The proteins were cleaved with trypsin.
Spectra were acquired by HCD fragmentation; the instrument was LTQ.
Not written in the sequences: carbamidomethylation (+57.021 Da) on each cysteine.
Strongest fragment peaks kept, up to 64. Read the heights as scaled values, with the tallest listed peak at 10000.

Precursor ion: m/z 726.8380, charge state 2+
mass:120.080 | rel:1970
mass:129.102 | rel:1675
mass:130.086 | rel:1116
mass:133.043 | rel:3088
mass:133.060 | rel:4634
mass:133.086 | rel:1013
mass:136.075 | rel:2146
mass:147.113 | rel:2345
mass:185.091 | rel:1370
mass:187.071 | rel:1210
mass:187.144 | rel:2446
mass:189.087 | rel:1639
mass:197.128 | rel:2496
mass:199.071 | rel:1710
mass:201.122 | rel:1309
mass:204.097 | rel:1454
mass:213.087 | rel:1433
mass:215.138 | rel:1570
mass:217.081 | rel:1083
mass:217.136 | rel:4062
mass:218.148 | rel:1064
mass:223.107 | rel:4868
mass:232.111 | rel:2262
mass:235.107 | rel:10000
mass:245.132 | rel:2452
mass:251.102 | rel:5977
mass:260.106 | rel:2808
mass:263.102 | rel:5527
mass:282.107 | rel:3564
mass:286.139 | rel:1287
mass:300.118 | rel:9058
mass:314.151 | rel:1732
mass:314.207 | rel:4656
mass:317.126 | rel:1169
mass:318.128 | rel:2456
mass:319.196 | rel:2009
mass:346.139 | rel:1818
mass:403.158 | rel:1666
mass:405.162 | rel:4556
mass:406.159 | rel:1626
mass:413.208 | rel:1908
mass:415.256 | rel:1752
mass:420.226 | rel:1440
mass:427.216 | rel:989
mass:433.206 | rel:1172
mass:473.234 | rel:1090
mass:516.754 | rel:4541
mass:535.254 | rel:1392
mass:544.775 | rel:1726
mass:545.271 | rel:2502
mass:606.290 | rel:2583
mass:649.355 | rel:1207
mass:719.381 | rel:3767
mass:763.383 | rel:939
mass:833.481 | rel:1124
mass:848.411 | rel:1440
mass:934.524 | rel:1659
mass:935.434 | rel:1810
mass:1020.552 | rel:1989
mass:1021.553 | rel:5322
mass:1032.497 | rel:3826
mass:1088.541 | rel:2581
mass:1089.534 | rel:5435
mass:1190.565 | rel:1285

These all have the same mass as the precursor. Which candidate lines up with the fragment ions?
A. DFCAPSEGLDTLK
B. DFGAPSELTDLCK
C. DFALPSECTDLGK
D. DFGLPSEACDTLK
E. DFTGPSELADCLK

The answer is E. b and y ions matched to peaks: 3 for A, 5 for B, 3 for C, 4 for D and 13 for E.

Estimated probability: 99%
Assigned peaks:
235.107  a2
263.102  b2
1089.534  y10
516.754  y9^2
1032.497  y9
719.381  y6
133.043  Imm-C(cam)
606.290  y5
545.271  y10^2
147.113  y1
120.080  Imm-F
346.139  b3-H2O
935.434  y8
129.102  y1-H2O
403.158  b4-H2O
420.226  y3
848.411  y7
535.254  y4
1190.565  y11
130.086  y1-NH3
427.216  PSEL internal